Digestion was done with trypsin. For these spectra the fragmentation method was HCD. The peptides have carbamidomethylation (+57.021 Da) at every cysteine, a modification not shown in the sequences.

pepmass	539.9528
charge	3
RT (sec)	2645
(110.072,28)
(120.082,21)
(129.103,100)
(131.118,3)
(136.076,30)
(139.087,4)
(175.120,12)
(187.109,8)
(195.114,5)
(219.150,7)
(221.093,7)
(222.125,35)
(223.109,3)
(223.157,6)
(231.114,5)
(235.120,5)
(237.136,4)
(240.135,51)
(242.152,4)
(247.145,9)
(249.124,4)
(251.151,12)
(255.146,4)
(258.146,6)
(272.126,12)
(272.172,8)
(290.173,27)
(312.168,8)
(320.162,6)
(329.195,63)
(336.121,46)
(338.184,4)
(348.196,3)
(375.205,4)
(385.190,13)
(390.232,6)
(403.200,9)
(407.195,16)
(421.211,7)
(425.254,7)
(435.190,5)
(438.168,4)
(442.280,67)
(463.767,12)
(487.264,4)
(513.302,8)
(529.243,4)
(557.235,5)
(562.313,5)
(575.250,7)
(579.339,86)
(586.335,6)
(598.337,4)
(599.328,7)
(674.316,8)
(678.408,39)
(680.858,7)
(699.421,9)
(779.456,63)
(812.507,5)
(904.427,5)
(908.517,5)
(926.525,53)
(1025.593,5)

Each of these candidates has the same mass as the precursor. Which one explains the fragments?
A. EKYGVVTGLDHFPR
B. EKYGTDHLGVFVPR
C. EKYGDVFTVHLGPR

Choose C, EKYGDVFTVHLGPR. Looking at matched b and y ions, we get 6 for A, 6 for B and 17 for C.

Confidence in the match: 99%
Peaks accounted for:
* 579.339 = y5
* 442.280 = y4
* 779.456 = y7
* 329.195 = y3
* 926.525 = y8
* 240.135 = b2-H2O
* 336.121 = internal-YGD
* 678.408 = y6
* 136.076 = imm. Y
* 110.072 = imm. H
* 290.173 = y5²⁺
* 120.082 = imm. F
* 463.767 = y8²⁺
* 272.126 = internal-GDV
* 175.120 = y1
* 251.151 = internal-HL
* 403.200 = b3-H2O
* 247.145 = internal-VF
* 674.316 = b6-H2O
* 272.172 = y2
* 312.168 = y3-NH3
* 513.302 = y9²⁺
* 575.250 = b5-H2O
* 421.211 = b3
* 680.858 = y12²⁺
* 219.150 = internal-VF-CO
* 221.093 = internal-YG
* 599.328 = y11²⁺
* 425.254 = y4-NH3
* 223.157 = internal-HL-CO
* 390.232 = y7²⁺
* 258.146 = b2
* 562.313 = y5-NH3
* 1025.593 = y9
* 231.114 = internal-FT-H2O
* 435.190 = internal-YGDV
* 908.517 = y8-H2O
* 255.146 = y2-NH3
* 338.184 = internal-TVH
* 237.136 = internal-VH
* 249.124 = internal-FT
* 348.196 = internal-VFT